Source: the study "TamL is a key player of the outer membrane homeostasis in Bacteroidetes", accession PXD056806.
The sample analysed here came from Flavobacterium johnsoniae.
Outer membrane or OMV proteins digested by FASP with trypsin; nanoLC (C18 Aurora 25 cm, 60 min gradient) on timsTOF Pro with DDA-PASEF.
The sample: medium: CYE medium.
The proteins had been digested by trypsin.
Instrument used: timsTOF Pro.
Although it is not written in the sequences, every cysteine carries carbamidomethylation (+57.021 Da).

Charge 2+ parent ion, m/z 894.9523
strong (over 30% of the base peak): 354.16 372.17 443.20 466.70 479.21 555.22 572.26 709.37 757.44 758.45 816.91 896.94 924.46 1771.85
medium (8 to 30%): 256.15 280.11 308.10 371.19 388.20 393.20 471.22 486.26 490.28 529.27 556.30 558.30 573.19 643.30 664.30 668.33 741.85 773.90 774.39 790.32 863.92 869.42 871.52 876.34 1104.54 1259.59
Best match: EIELAEAEM[Oxidation]PGLMALR (confidence 90%)
Elemental formula: C76H129N19O26S2
Explained intensity: 21%
Bond coverage: 6 of 15
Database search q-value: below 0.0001
Protein match: Adenosylhomocysteinase (ahcY, A5FJK3)
Location: 25-40
Taxon: Flavobacterium johnsoniae
Precursor neutral mass: 1787.890 Da
Order not shown by the fragments: E1-I2, L4-A5, A7-M9, P10-L12, M13-R16
Interpreted peaks: b3-H2O at 354.16, b3 at 372.17, y4 at 490.28, b5 at 556.30, y13^2 at 709.37, y7 at 757.44, y14^2 at 773.90, y10 at 1104.54